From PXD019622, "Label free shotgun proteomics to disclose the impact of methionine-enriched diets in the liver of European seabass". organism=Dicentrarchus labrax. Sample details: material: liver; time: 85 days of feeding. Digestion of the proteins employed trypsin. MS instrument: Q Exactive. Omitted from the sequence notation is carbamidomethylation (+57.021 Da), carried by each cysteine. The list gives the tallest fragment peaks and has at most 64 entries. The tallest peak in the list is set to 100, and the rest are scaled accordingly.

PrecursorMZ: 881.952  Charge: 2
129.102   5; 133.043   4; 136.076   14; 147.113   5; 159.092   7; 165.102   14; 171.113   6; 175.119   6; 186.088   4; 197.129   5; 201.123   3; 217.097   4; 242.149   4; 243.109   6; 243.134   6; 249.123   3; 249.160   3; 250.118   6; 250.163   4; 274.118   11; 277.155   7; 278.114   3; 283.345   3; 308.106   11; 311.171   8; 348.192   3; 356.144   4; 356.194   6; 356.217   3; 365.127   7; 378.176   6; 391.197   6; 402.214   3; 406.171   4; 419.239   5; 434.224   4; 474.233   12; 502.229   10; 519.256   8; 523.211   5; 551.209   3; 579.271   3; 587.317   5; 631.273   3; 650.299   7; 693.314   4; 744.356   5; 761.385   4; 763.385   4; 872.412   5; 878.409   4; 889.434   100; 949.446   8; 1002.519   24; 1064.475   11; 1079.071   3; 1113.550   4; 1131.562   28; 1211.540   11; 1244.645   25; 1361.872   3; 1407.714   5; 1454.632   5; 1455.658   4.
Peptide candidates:
1. LGANYLQ[+0.9840]IPVNCPFR [near certain, 99%]
Bond coverage: 11 of 14 | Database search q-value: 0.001 | Order not fixed by the main ion series: L1-G2, P9-V10, P13-F14
Fragment assignments: 133.043 is immonium C(cam) | 136.076 is immonium Y | 171.113 is b2 | 175.119 is y1 | 186.088 is internal AN | 197.129 is internal PV | 242.149 is b3 | 243.109 is internal GAN | 243.134 is internal LQ[+0.9840] | 249.160 is internal YL-28 | 250.118 is internal NY-28 | 277.155 is internal YL | 278.114 is internal NY | 311.171 is internal PVN | 356.194 is b4 | 356.217 is internal LQ[+0.9840]I | 391.197 is internal NYL | 402.214 is y3-17 | 406.171 is internal GANY | 419.239 is y3 | 502.229 is b5-17 | 519.256 is b5 | 579.271 is y4 | 693.314 is y5 | 744.356 is b7-17 | 761.385 is b7 | 872.412 is y7-17 | 889.434 is y7 | 1002.519 is y8 | 1131.562 is y9 | 1244.645 is y10 | 1407.714 is y11